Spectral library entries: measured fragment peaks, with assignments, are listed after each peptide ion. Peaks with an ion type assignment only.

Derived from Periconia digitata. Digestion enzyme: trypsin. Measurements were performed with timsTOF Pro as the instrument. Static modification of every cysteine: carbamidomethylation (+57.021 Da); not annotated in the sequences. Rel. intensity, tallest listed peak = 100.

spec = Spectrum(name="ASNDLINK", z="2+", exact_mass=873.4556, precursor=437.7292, mz=[244.125, 261.154, 317.107, 343.161, 374.237, 388.144, 430.191, 483.218, 487.321, 501.227, 602.345, 699.364, 716.387, 728.355, 785.409, 786.394, 803.421], intensity=[5, 17, 9, 8, 22, 9, 8, 4, 19, 7, 38, 26, 100, 6, 9, 30, 84], ion=["y2-NH3", "y2", "int SND", "int NDL", "y3", "b4", "int SNDL", "b5-H2O", "y4", "b5", "y5", "y6-NH3", "y6", "b7", "y7-H2O", "y7-NH3", "y7"])
Match confidence: high, 99%

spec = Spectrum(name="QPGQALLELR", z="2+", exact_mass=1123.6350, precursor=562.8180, mz=[283.137, 288.199, 354.177, 394.167, 412.746, 417.243, 464.227, 465.205, 498.786, 513.293, 530.322, 643.409, 690.398, 696.426, 714.448, 819.437, 825.482, 882.512, 899.525, 933.503], intensity=[7, 32, 4, 24, 8, 22, 5, 39, 10, 5, 51, 95, 4, 4, 100, 32, 4, 31, 71, 10], ion=["b3", "y2", "int PGQA", "b4-NH3", "y7-H2O++", "y3", "b5-H2O", "b5-NH3", "y9++", "y4-NH3", "y4", "y5", "b7-H2O", "y6-H2O", "y6", "b8-H2O", "y7-NH3", "y8-NH3", "y8", "b9-NH3"])
Match confidence: high, 99%

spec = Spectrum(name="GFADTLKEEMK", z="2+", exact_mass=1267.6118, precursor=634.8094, mz=[278.148, 334.137, 488.243, 492.203, 536.232, 606.296, 664.332, 777.419, 860.457, 878.455, 973.465, 975.479, 991.473, 993.484, 1046.520, 1064.530, 1122.508, 1268.609], intensity=[2, 1, 3, 4, 5, 5, 7, 5, 2, 4, 2, 1, 8, 22, 4, 26, 6, 100], ion=["y2", "int FAD", "y8-H2O++", "b5", "y4", "y10++", "y5", "y6", "y7-H2O", "y7", "b9-H2O", "y8-H2O", "b9", "y8", "y9-H2O", "y9", "b10", "p"])
Match confidence: high, 99%

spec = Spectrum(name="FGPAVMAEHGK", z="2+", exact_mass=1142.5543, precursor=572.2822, mz=[302.145, 325.185, 341.188, 345.188, 373.183, 399.203, 444.254, 452.223, 469.183, 472.255, 523.268, 541.267, 563.276, 654.293, 672.307, 753.369, 771.377, 803.373, 824.407, 842.413, 921.459, 939.467, 996.486, 1143.548], intensity=[4, 2, 6, 2, 8, 2, 7, 1, 4, 4, 1, 19, 3, 4, 80, 4, 69, 2, 3, 47, 4, 100, 62, 52], ion=["b3", "int GPAV", "y3", "a4", "b4", "int PAVM", "a5", "y4-H2O", "int MAEH", "b5", "y5-H2O", "y5", "p-H2O++", "y6-H2O", "y6", "y7-H2O", "y7", "b8", "y8-H2O", "y8", "y9-H2O", "y9", "y10", "p"])
Match confidence: high, 99%

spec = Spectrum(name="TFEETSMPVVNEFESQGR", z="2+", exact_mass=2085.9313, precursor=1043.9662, mz=[447.230, 608.251, 677.269, 695.281, 723.331, 798.331, 808.316, 826.323, 852.384, 966.423, 1022.452, 1065.490, 1121.514, 1261.618, 1392.659, 1838.810, 2086.927], intensity=[2, 2, 6, 3, 2, 2, 10, 10, 1, 3, 2, 4, 1, 23, 2, 2, 100], ion=["y4", "b5", "b6-H2O", "b6", "y6", "a7", "b7-H2O", "b7", "y7", "y8", "b9", "y9", "b10", "y11", "y12", "y16", "p"])
Match confidence: high, 99%